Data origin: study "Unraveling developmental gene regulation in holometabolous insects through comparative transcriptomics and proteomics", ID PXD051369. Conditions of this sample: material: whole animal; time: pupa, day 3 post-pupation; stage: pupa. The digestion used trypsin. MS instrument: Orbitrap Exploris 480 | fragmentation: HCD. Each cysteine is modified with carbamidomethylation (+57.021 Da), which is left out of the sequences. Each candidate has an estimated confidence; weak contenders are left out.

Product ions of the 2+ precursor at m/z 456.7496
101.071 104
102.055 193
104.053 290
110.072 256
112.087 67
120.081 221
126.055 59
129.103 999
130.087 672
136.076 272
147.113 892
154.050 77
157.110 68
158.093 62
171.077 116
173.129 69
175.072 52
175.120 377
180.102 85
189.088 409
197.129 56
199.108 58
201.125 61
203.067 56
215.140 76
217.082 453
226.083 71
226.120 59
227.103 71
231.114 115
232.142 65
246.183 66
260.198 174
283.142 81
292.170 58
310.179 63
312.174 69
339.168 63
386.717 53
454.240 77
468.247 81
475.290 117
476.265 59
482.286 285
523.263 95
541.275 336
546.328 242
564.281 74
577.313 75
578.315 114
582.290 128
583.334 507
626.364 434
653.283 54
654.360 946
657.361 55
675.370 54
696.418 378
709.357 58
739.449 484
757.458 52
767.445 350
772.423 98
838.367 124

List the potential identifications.
SELTGLHR
How sure: 98%

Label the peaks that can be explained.
102.055 = immonium E | 110.072 = immonium H | 112.087 = immonium R-NH3 | 157.110 = y1-H2O | 158.093 = y1-NH3 | 175.120 = y1 | 189.088 = a2 | 217.082 = b2 | 292.170 = y5²⁺ | 482.286 = y4 | 583.334 = y5 | 696.418 = y6

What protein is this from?
Argonaute 2 (ago2, Q59HV7), residues 874 to 881; it is shared, with other genes numbering 1.

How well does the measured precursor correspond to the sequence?
Calculated m/z 456.7485 implies an error of +2.4 ppm.

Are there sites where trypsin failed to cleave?
No, none.

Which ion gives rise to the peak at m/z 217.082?
Peak at m/z 217.082, assigned b2: the first 2 residues (SE), charge 1+.